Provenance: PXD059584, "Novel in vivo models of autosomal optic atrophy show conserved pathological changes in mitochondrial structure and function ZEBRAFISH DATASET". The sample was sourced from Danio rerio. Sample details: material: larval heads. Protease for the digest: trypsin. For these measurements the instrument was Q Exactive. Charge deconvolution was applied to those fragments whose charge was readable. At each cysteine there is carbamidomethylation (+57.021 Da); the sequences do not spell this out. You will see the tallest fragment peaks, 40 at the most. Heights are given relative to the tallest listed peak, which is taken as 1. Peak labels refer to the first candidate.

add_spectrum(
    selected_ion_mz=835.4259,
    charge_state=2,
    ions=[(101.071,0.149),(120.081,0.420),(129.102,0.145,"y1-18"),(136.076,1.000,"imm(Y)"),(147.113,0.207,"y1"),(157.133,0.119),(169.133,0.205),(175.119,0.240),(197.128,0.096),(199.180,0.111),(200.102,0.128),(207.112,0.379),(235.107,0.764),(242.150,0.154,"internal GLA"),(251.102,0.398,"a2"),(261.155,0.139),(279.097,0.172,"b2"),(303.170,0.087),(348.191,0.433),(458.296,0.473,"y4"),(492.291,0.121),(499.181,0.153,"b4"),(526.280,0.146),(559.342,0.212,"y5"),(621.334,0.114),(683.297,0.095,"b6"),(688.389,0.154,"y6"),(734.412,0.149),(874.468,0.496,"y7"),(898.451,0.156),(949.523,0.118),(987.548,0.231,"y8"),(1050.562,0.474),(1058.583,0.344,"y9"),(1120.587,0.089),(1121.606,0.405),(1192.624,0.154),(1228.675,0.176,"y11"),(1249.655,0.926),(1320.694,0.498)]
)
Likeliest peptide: DYYGLAIWETPTIK, 99%
Mods: none; Molecular formula: C80H116N16O23; Monoisotopic mass: 1668.8399 Da; Precursor mass error: -1.6 ppm; Bonds covered: 10 of 13; Order not shown by the fragments: D1-Y2, P11-I13